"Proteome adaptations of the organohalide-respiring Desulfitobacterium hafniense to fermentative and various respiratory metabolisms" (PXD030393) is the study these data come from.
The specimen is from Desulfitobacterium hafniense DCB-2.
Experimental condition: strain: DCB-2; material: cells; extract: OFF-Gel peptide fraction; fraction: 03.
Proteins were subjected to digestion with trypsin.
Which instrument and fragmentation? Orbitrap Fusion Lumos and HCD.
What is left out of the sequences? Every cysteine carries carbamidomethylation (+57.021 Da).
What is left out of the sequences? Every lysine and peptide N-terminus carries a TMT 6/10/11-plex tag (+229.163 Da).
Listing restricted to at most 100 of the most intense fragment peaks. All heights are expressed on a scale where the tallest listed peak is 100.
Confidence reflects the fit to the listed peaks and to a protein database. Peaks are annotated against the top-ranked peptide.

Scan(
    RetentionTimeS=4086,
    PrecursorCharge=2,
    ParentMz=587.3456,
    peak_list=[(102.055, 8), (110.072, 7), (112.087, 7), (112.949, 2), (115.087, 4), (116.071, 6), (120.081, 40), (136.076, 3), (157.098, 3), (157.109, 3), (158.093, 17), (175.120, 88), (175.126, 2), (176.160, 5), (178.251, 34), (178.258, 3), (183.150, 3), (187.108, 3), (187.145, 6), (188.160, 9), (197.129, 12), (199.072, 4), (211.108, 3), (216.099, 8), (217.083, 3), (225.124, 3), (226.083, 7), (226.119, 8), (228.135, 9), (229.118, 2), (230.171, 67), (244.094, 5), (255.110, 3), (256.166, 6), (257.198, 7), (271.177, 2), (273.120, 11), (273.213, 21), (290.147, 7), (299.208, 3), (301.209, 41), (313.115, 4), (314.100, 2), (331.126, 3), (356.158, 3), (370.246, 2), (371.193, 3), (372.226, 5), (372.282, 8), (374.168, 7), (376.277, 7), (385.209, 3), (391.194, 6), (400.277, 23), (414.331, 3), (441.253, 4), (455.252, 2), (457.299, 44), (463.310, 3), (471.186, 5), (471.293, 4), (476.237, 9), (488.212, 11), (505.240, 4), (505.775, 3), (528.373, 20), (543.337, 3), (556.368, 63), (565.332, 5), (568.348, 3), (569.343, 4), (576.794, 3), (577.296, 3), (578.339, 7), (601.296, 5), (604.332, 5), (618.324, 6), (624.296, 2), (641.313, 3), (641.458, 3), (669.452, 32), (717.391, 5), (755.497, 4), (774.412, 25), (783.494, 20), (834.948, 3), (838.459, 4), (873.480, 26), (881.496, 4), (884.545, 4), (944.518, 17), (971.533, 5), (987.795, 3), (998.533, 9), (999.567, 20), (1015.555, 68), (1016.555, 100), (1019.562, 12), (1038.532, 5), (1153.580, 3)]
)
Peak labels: 175.120 [y1 +R] | 290.147 [y2 +D] | 391.194 [y3 +T] | 505.240 [y4 +N] | 618.324 [y5 +L] | 717.391 [y6 +V] | 774.412 [y7 +G] | 873.480 [y8 +V] | 301.209 [b1 +A] | 400.277 [b2 +V] | 457.299 [b3 +G] | 556.368 [b4 +V] | 669.452 [b5 +L] | 783.494 [b6 +N] | 884.545 [b7 +T] | 999.567 [b8 +D] | 157.109 [y1-H2O] | 158.093 [y1-NH3] | 273.120 [y2-NH3] | 374.168 [y3-NH3] | 488.212 [y4-NH3] | 601.296 [y5-NH3] | 273.213 [a1] | 372.282 [a2] | 528.373 [a4] | 641.458 [a5] | 755.497 [a6] | 578.339 [parent-H2O 2+] | 157.098 [internal VG] | 199.072 [internal TD-H2O] | 216.099 [internal NT] | 217.083 [internal TD] | 228.135 [internal LN] | 256.166 [internal VGV] | 313.115 [internal NTD-H2O] | 331.126 [internal NTD] | 112.087 [imm(R-NH3)] | 230.171 [tag ion]
Possible identities:
1) AVGVLNTDR [0.99]
Matched intensity: 56%; Cleavages seen: 8 of 8; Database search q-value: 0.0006; Taxon: Desulfitobacterium hafniense; Observed mass: 1172.677 Da; Specificity: one end was not made by the enzyme